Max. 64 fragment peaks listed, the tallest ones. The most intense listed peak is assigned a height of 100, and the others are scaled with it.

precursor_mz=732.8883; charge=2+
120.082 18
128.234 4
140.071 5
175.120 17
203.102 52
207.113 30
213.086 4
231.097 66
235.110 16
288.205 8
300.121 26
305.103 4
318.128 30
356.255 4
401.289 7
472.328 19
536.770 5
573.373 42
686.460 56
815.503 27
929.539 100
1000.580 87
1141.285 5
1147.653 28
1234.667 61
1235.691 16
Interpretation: TESFANELTALLR [99%]
Mods: none | Monoisotopic mass: 1463.7620 Da | Precursor mass error: +0.0 ppm | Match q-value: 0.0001 | Precursor neutral mass: 1463.762 Da
Assignments:
y8+ 929.54
y9+ 1000.58
b2+ 231.10
y11+ 1234.67
y6+ 686.46
a2+ 203.10
y5+ 573.37
internal SF-CO 207.11
b3+ 318.13
y10+ 1147.65
y7+ 815.50
b3-H2O+ 300.12
y4+ 472.33
Imm-F 120.08
y1+ 175.12
internal SF 235.11
y2+ 288.21
y3+ 401.29
b2-H2O+ 213.09

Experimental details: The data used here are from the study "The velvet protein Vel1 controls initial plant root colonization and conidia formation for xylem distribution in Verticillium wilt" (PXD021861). The analysed material came from Verticillium dahliae JR2. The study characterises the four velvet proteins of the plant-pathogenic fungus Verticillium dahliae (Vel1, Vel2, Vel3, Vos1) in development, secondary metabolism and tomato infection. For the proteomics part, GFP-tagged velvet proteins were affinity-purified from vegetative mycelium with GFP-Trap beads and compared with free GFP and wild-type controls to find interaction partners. The sample: strain: JR2; material: mycelium; medium: potato dextrose medium; time: 72 h growth; extract: GFP-Trap affinity pull-down. For digestion, trypsin was used. The instrument in this experiment was Q Exactive HF. The peak lists were processed by MaxQuant, which moves fragments of known charge to their 1+ m/z.